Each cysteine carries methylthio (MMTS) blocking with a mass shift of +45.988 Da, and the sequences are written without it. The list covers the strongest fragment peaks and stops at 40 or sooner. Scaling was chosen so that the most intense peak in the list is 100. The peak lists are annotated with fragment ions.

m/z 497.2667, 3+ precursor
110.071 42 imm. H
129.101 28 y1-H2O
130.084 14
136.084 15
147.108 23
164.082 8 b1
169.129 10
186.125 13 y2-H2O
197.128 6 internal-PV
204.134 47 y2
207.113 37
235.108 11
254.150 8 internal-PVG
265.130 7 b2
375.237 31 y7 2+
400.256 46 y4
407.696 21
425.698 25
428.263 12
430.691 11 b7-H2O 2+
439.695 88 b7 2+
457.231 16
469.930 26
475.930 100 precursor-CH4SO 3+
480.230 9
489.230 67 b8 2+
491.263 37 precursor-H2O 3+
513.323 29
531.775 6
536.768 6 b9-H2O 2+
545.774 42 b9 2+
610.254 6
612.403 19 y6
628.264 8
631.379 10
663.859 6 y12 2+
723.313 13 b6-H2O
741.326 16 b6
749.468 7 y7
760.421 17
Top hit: (+26.02)-HTM(+15.99)ESLHVIPVGK, 75% or other, 25%

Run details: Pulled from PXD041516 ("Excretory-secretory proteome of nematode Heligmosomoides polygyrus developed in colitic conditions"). Organism(s): Heligmosomoides polygyrus bakeri. L4 larvae collected 6 days post infection, cultured in vitro by sex; excretory-secretory proteins trypsin digested; LC-MS/MS on LTQ Orbitrap Elite (HCD); Mascot search against NCBInr Nematoda. Sample details: material: excretory-secretory products; time: L4 stage (6 days post infection). Protein digestion was performed with trypsin. The instrument in this experiment was LTQ Orbitrap Elite.